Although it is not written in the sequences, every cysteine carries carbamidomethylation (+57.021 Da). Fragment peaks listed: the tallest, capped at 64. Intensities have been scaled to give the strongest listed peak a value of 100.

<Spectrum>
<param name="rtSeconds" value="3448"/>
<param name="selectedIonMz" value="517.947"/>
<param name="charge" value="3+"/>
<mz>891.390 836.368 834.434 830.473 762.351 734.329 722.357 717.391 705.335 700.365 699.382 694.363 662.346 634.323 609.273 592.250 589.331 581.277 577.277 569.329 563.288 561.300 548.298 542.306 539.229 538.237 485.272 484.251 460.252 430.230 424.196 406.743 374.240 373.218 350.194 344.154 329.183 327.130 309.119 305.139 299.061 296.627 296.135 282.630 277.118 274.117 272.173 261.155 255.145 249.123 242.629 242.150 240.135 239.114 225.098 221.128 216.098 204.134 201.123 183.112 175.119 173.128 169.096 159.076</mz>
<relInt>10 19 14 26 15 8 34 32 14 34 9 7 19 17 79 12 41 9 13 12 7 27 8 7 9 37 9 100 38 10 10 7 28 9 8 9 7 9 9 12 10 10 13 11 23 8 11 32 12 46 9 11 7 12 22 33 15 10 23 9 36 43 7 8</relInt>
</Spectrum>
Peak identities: {"y(2)": 204.134, "y(3)": 261.155, "y(4)": 374.240, "y(6)": 589.331, "y(7)": 717.391, "y(8)": 830.473, "b(2)": 225.098, "b(3)": 296.135, "b(4)": 424.196, "b(5)": 538.237, "b(6)": 609.273, "b(6)^2+": 305.139, "b(7)": 722.357, "y(5)-NH3": 485.272, "y(7)-H2O": 699.382, "y(7)-NH3": 700.365, "y(7)-H2O^2+": 350.194, "b(6)-NH3": 592.250, "b(6)-NH3^2+": 296.627, "b(7)-NH3": 705.335, "b(14)-H2O^2+": 694.363, "a(6)": 581.277, "internal QS": 216.098, "internal IQ": 242.150, "internal IQS": 329.183, "internal QSQ": 344.154}
Proposed peptide: SHAQNALIQSQLGGK
Confidence in the match: 99%
Mods: none
Monoisotopic mass: 1550.8165 Da
Matched intensity: 44%
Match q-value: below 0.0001
Taxon: Ruegeria pomeroyi
Observed mass: 1550.819 Da
Order not fixed by the main ion series: S1-H2, S10-Q11, G14-K15

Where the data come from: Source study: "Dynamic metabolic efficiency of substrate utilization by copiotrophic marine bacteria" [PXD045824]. Species listed for the study: Alteromonas macleodii and Ruegeria pomeroyi DSS-3. Experimental condition: strain: DSS-3; material: cells; medium: acetate. Protease used: trypsin. Instrument of acquisition: Orbitrap Fusion.